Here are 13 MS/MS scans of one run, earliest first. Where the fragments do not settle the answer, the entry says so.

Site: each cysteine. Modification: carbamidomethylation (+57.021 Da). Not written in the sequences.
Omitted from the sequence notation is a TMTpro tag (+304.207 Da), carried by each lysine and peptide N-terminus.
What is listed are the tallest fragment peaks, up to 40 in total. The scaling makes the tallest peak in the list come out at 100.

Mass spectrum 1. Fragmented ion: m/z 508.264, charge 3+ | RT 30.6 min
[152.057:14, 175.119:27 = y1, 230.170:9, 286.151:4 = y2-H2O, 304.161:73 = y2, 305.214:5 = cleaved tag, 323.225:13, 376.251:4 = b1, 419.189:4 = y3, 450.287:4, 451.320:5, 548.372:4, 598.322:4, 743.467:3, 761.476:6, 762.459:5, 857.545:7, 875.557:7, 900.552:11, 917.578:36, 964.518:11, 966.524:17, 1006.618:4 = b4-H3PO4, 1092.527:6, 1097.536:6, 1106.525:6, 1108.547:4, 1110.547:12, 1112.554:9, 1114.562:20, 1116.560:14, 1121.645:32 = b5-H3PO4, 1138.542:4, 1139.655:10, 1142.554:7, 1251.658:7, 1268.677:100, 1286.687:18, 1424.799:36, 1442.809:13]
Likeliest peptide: AKS(ph)EDER
Confidence in the match: almost certain
Competing matches: nothing close
Mods: phosphorylation on S3 | Taxon: Mus musculus

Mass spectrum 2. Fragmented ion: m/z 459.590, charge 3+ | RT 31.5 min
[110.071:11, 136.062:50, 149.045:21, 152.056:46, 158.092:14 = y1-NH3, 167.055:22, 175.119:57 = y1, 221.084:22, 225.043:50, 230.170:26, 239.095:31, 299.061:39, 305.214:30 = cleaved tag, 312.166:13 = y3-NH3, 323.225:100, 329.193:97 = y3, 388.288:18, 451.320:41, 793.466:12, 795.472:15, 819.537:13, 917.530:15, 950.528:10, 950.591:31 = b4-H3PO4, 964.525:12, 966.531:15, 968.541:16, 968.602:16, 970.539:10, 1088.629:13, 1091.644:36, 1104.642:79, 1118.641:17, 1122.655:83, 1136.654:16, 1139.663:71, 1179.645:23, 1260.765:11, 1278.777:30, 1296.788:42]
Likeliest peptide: KGSS(ph)PGR
Confidence in the match: more likely than not
Competing matches: KGS(ph)SPGR (less likely)
The site of the modification is ambiguous.
Taxon: Mus musculus

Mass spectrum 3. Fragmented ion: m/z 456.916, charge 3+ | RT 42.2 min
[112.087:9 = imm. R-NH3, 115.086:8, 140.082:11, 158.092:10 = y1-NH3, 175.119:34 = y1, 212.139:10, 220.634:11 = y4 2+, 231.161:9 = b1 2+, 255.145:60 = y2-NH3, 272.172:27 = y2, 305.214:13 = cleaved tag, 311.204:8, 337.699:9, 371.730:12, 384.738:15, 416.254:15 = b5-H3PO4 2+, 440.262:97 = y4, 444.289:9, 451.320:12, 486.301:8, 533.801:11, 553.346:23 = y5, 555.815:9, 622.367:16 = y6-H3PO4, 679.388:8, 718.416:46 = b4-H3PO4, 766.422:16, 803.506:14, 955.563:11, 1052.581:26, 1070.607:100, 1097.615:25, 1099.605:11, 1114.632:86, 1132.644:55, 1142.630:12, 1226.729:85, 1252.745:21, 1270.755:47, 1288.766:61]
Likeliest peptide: RSTS(ph)LPAPR
Confidence in the match: highly likely
Competing matches: RS(ph)TSLPAPR (less likely)
The site of the modification is ambiguous.
Mods: phosphorylation on S4 | Taxon: Mus musculus

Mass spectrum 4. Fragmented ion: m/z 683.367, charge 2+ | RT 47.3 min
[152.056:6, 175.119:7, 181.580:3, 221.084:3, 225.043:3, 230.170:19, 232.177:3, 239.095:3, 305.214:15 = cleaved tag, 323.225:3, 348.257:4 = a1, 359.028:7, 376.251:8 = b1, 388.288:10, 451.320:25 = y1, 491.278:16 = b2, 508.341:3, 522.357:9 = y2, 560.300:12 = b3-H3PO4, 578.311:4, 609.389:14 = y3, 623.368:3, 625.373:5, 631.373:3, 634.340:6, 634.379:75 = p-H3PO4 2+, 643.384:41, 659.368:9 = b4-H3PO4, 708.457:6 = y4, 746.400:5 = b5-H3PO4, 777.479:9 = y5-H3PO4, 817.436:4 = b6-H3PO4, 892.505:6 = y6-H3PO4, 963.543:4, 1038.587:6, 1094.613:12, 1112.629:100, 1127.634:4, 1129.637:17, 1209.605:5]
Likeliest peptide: ADS(ph)VSAK
Confidence in the match: almost certain
Competing matches: nothing close
Mods: phosphorylation on S3 | Taxon: Mus musculus

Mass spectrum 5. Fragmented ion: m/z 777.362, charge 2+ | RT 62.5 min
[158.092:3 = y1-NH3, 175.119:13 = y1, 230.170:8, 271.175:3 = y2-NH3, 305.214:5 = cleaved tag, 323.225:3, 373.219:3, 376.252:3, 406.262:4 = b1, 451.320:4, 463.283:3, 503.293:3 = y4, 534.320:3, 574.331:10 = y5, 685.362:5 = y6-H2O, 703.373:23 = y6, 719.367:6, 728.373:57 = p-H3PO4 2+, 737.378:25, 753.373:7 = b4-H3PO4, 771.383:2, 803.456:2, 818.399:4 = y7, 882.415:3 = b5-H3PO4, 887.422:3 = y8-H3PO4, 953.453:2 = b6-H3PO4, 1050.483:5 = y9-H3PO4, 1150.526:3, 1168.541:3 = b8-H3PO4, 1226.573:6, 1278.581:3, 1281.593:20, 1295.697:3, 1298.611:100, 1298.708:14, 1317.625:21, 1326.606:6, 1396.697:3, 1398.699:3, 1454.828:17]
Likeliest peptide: TYS(ph)DEASQLR
Confidence in the match: almost certain
Competing matches: nothing close
Mods: phosphorylation on S3 | Taxon: Mus musculus

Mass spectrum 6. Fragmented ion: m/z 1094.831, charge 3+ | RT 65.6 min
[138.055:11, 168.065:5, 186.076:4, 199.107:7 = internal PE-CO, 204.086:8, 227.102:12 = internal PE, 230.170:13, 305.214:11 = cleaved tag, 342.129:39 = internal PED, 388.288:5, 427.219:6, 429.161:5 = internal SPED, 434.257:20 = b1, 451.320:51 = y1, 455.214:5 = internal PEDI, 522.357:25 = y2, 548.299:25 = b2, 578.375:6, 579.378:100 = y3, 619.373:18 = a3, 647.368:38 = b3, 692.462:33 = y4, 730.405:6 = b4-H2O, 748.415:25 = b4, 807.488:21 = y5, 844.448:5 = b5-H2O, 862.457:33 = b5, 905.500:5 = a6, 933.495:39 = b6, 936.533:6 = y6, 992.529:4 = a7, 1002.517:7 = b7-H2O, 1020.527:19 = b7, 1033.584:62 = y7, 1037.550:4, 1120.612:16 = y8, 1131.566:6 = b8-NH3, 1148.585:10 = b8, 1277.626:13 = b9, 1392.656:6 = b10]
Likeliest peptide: ENVTNASQEDS(ph)DTGNDTSPEDIGAK
Confidence in the match: about even
Competing matches: ENVTNASQEDSDT(ph)GNDTSPEDIGAK (less likely); ENVTNASQEDSDTGNDT(ph)SPEDIGAK (less likely); ENVTNASQEDSDTGNDTS(ph)PEDIGAK (less likely)
The site of the modification is ambiguous.
Taxon: Mus musculus

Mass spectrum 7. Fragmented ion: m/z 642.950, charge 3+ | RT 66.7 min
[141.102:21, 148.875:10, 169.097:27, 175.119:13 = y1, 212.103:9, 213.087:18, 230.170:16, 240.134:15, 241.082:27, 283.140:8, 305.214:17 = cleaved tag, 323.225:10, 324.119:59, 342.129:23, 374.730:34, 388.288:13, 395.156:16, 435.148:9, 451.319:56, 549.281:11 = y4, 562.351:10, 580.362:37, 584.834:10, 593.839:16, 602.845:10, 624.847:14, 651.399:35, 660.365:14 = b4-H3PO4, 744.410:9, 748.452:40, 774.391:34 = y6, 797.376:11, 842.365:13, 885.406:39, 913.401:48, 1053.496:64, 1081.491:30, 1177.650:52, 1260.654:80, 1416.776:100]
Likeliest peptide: GQS(ph)TDS(ph)LPQTICR
Confidence in the match: more likely than not
Competing matches: GQST(ph)DS(ph)LPQTICR (less likely)
The site of the modification is ambiguous.
Taxon: Mus musculus

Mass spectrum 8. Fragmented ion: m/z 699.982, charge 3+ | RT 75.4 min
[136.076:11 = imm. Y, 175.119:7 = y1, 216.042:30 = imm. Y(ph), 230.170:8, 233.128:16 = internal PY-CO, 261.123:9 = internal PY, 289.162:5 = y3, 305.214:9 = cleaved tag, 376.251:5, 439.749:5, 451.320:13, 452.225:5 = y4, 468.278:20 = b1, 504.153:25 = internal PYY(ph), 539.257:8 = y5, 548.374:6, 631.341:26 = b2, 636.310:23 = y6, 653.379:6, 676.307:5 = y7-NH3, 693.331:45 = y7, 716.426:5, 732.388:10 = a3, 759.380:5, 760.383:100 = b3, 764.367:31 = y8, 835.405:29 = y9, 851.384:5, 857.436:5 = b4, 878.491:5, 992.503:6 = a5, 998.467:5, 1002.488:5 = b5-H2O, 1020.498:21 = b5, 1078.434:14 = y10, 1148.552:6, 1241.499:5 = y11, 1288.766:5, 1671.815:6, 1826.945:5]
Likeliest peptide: YYEPYY(ph)AAGPSYGGR
Confidence in the match: almost certain
Competing matches: nothing close
Mods: phosphorylation on Y6 | Taxon: Mus musculus

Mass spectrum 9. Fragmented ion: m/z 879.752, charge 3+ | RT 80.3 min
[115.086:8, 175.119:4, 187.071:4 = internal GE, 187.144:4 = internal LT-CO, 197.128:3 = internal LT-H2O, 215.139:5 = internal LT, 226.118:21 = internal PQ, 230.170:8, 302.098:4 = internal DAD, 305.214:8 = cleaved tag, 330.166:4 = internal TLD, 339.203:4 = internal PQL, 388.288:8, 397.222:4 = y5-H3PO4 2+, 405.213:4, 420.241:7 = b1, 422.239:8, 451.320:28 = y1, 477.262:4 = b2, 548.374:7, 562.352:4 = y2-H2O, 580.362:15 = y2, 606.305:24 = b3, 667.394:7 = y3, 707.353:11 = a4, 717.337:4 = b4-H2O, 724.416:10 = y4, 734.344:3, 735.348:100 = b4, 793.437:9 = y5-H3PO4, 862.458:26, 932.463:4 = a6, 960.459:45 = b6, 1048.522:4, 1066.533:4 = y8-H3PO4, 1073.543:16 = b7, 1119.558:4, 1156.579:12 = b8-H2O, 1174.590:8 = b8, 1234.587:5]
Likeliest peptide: DGEEPQLTLDADASS(ph)GSEK
Confidence in the match: highly likely
Competing matches: DGEEPQLTLDADAS(ph)SGSEK (less likely)
The site of the modification is ambiguous.
Mods: phosphorylation on S15 | Taxon: Mus musculus

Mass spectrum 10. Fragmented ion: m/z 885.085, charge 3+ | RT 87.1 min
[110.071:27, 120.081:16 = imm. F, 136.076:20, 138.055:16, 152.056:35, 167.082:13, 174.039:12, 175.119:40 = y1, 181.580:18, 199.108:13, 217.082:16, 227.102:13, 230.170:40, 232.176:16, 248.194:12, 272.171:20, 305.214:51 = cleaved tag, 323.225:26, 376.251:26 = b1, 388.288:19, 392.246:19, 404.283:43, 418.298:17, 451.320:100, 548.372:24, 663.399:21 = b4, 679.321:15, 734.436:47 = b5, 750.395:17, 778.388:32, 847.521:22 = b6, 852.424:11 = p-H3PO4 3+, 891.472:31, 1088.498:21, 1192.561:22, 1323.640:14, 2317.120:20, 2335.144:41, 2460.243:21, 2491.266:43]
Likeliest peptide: ATSVALPGWS(ph)PSDNRSSFM(ox)SR
Confidence in the match: less likely
Competing matches: ATSVALPGWSPSDNRSSFM(ox)S(ph)R (less likely); ATSVALPGWSPS(ph)DNRSSFM(ox)SR (less likely); ATSVALPGWSPSDNRS(ph)SFM(ox)SR (less likely)
The site of the modification is ambiguous.

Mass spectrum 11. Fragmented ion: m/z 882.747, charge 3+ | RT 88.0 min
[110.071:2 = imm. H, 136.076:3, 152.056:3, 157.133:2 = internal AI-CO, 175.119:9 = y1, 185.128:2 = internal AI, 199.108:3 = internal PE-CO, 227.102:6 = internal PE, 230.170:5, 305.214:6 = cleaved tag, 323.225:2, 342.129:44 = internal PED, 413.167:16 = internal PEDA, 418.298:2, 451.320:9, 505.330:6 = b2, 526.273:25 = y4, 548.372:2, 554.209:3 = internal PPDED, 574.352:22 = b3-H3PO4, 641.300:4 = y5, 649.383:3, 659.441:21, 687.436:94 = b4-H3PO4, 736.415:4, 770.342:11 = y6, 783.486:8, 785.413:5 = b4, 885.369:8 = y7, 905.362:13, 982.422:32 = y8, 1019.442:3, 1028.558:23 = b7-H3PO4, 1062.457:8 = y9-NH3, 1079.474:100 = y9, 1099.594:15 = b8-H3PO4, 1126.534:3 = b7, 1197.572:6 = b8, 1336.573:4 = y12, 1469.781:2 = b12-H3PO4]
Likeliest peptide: SLS(ph)IPEDAIAADPPDEDHVDR
Confidence in the match: almost certain
Competing matches: nothing close
Mods: phosphorylation on S3 | Taxon: Mus musculus

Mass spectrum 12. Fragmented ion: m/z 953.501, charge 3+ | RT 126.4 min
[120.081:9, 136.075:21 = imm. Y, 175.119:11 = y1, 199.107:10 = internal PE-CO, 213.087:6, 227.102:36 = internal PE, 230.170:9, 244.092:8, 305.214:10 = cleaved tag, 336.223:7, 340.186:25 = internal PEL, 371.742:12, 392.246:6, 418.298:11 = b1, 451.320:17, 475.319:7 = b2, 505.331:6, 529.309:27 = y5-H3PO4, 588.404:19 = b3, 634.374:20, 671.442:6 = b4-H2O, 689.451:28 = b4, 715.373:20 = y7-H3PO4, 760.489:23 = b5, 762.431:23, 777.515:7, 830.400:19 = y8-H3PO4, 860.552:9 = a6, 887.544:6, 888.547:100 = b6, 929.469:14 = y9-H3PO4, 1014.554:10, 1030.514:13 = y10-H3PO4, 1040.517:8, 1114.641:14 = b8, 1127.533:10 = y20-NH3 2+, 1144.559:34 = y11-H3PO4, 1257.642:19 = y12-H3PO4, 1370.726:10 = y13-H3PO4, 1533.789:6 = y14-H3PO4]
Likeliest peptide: LGLTAQPELYLLNTVDADS(ph)VVSR
Confidence in the match: about even
Competing matches: LGLTAQPELYLLNTVDADSVVS(ph)R (less likely)
The site of the modification is ambiguous.
Taxon: Mus musculus

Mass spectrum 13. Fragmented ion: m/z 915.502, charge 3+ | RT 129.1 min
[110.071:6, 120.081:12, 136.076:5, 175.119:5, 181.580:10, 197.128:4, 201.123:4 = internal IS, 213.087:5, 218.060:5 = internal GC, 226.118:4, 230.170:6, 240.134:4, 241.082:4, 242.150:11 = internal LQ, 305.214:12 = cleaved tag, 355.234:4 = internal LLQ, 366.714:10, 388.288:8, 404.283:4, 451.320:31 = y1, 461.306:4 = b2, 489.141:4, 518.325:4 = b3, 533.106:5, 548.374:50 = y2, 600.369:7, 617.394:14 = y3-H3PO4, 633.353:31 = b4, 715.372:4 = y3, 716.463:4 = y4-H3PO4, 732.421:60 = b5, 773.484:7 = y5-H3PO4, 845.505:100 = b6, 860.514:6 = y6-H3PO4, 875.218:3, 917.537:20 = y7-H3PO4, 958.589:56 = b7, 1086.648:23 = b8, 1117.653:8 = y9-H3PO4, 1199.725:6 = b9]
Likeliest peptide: GVGDVLLQLGCISLGSGVS(ph)PK
Confidence in the match: almost certain
Competing matches: nothing close
Mods: phosphorylation on S19 | Taxon: Mus musculus

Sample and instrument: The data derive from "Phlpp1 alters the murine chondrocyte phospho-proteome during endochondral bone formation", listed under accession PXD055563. Source species: Mus musculus. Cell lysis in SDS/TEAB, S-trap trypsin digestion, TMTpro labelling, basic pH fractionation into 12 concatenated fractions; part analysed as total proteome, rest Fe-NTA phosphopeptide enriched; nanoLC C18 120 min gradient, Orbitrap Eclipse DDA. Recorded for this sample: material: chondrocytes; extract: phosphopeptide enriched (Fe-NTA); fraction: 05. The sample was digested using trypsin.